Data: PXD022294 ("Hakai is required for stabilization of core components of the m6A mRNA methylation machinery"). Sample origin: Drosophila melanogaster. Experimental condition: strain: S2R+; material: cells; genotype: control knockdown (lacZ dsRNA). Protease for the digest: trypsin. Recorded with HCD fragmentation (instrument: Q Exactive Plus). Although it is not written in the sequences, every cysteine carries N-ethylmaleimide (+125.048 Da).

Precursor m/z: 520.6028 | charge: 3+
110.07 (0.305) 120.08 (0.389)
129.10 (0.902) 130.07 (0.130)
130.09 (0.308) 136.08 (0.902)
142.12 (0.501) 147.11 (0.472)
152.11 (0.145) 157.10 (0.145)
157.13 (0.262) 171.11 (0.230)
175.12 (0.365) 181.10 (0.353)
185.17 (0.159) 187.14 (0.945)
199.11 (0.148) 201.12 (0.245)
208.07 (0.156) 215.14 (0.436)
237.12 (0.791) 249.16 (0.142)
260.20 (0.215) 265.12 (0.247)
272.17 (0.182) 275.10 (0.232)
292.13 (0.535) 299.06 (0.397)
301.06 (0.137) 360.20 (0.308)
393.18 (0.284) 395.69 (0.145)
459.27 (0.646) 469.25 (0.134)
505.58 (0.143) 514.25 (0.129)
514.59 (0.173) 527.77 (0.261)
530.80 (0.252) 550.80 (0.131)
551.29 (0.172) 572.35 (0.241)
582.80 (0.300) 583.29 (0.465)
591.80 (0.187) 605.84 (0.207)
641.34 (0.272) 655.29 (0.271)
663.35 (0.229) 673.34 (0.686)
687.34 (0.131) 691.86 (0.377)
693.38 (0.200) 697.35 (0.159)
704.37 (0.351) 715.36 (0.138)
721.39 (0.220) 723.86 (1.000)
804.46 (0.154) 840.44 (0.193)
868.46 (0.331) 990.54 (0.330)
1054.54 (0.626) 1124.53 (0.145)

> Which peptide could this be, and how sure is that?
ITYQWFDKM(ox)ALK [99%]

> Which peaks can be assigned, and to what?
immonium F at 120.08, y1-H2O at 129.10, y1-NH3 at 130.09, immonium Y at 136.08, y1 at 147.11, a2 at 187.14, b2 at 215.14, internal TY-CO at 237.12, y2 at 260.20, internal TY at 265.12, internal YQ at 292.13, internal TYQ at 393.18, y8++ at 527.77, y9-H2O++ at 582.80, y9-NH3++ at 583.29, y9++ at 591.80, y10-CH4SO++ at 641.34, y10++ at 673.34, y11-CH4SO++ at 691.86, y6-NH3 at 704.37, y6 at 721.39, y11++ at 723.86, y7-CH4SO at 804.46, y7 at 868.46, y8-CH4SO at 990.54, y8 at 1054.54

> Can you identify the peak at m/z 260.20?
The peak at m/z 260.20 is assigned to y2, which represents the last 2 residues (LK), charge 1+.